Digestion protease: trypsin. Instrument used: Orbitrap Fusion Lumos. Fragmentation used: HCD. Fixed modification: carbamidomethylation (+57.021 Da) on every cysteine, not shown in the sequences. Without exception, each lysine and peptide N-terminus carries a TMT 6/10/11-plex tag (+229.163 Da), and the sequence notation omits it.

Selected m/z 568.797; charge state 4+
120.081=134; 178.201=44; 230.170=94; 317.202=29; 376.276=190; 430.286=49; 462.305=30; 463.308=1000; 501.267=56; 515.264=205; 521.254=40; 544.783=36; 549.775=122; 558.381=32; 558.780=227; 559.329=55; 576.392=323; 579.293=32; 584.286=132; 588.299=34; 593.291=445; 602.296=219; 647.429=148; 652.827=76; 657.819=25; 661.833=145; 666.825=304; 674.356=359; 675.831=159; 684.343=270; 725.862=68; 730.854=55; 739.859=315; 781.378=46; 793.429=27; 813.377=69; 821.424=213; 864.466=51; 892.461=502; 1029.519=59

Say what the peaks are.
| m/z | ion |
|---|---|
| 463.308 | y2 |
| 892.461 | b6 |
| 593.291 | b9-H2O^2 |
| 674.356 | b4 |
| 576.392 | y3 |
| 739.859 | b11^2 |
| 666.825 | b10-H2O^2 |
| 558.780 | b8^2 |
| 602.296 | b9^2 |
| 821.424 | b5 |
| 515.264 | b7^2 |
| 376.276 | y1 |
| 675.831 | b10^2 |
| 647.429 | y4 |
| 120.081 | imm(F) |
| 549.775 | b8-H2O^2 |
| 230.170 | cleaved tag |
| 813.377 | b12^2 |
| 1029.519 | b7 |
| 559.329 | b3 |
| 730.854 | b11-H2O^2 |
| 864.466 | a6 |
| 430.286 | b2 |
| 558.381 | y3-H2O |
| 317.202 | b1 |
| 793.429 | a5 |

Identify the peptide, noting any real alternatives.
1. SIEDFAHSSFQM[+15.9949]ALSK | 0.99

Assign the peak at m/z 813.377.
The ion b12^2 gives the peak at m/z 813.377; it corresponds to the first 12 residues (SIEDFAHSSFQM), charge 2+.

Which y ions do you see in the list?
y1, y2, y3 and y4.

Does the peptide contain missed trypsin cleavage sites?
There are none.